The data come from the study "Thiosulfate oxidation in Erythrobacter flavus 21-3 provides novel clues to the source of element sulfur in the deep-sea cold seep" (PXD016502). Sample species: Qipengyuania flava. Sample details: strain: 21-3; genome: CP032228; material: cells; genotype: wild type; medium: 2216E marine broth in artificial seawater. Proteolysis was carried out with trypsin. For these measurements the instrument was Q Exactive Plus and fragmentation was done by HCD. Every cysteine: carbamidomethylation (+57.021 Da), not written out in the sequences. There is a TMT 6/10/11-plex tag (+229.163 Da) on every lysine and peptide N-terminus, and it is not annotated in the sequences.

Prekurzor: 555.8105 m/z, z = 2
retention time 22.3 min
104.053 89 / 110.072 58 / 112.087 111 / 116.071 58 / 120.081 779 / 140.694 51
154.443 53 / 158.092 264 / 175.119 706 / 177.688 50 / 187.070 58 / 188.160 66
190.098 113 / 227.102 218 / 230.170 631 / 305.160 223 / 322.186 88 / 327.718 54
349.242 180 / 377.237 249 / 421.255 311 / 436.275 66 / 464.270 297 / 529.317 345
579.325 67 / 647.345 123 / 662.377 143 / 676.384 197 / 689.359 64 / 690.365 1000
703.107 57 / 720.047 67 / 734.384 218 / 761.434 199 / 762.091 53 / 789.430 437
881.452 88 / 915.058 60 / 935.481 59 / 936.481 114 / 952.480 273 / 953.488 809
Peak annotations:
690.365  b4
120.081  immonium F
175.119  y1
230.170  cleaved tag
789.430  b5
421.255  y3
464.270  b2
158.092  y1-17
377.237  b1
305.160  y2-17
227.102  PE internal
734.384  y6
761.434  a5
349.242  a1
647.345  y5
112.087  immonium R-17
322.186  y2
436.275  a2
Call: FSPEVFR (prob. 0.95)
Modifications: only the fixed ones; Mass error: -0.7 ppm; Cleavages seen: 5 of 6; Protein: Alpha/beta hydrolase (D0Y83_00715, A0A222ERS7); Protein's organism: Qipengyuania flava; Measured neutral mass: 1109.606 Da; Stretches of unproven order: P3-E4